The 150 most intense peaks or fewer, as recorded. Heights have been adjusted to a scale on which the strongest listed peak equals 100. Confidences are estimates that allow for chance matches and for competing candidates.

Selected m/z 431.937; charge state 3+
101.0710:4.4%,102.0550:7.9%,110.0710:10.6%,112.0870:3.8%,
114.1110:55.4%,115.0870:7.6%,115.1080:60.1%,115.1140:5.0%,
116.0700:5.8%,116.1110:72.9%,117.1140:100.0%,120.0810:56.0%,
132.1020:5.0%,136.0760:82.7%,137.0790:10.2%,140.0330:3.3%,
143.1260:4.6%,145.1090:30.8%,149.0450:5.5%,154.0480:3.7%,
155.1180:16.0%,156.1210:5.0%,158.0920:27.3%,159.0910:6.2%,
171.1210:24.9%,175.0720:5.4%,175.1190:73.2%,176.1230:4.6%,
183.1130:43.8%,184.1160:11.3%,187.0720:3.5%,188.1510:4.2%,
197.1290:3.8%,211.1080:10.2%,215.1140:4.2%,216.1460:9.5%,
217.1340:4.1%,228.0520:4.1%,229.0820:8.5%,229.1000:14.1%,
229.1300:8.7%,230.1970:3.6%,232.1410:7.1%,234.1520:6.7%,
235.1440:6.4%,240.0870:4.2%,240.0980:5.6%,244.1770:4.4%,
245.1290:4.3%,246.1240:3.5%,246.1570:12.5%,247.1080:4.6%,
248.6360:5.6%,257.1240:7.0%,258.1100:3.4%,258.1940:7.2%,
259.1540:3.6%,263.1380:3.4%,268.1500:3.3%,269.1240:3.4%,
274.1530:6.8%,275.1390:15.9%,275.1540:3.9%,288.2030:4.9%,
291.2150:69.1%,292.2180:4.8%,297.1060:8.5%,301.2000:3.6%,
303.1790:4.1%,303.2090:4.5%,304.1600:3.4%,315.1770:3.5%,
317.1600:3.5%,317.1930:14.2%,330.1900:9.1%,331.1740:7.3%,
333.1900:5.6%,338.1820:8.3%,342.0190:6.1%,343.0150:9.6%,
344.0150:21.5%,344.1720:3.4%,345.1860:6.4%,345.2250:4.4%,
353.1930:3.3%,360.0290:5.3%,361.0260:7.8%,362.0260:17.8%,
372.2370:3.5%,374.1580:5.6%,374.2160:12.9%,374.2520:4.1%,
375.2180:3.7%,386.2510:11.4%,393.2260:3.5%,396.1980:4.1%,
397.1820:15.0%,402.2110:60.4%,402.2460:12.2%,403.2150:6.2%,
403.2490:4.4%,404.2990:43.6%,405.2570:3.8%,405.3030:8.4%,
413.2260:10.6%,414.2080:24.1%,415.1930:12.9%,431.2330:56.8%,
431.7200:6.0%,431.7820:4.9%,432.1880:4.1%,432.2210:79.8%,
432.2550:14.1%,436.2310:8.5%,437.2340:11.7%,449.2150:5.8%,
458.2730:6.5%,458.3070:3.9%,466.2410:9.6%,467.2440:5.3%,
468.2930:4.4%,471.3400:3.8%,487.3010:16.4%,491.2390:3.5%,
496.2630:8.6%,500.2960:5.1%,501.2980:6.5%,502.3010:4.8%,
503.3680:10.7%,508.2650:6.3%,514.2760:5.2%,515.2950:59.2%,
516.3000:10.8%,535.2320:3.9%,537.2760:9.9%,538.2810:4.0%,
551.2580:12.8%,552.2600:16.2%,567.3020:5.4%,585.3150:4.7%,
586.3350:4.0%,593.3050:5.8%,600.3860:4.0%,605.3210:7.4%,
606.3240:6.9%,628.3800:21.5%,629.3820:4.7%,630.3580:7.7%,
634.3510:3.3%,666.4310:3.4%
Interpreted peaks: 102.06 Imm-E | 114.11 reporter | 115.11 reporter | 115.11 reporter | 116.11 reporter | 117.11 reporter | 136.08 Imm-Y | 137.08 Imm-Y isotope | 145.11 tag ion | 246.16 a1 | 274.15 b1 | 291.22 y1 | 292.22 y1 isotope | 303.18 a2 | 331.17 b2 | 374.22 a3 | 375.22 a3 isotope | 402.21 b3 | 403.22 b3 isotope | 404.30 y2 | 405.30 y2 isotope | 487.30 a4 | 503.37 y3 | 515.30 b4 | 516.30 b4 isotope | 600.39 a5 | 628.38 b5 | 629.38 b5 isotope | 666.43 y4
Sequence: (+144.10)-EGAIIYVIK(+144.10) [99%]
Molecular formula: C56[13C]6H104N12[15N]2O15; Theoretical neutral mass: 1292.7948 Da; Matched intensity: 41%; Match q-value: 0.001; Precursor neutral mass: 1292.789 Da

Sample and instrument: Species: Mus musculus. Sample conditions: material: sperm; itraq mix: Cmtm4 knockout and wild type. The sample was digested using trypsin. The measurements were made on Q Exactive.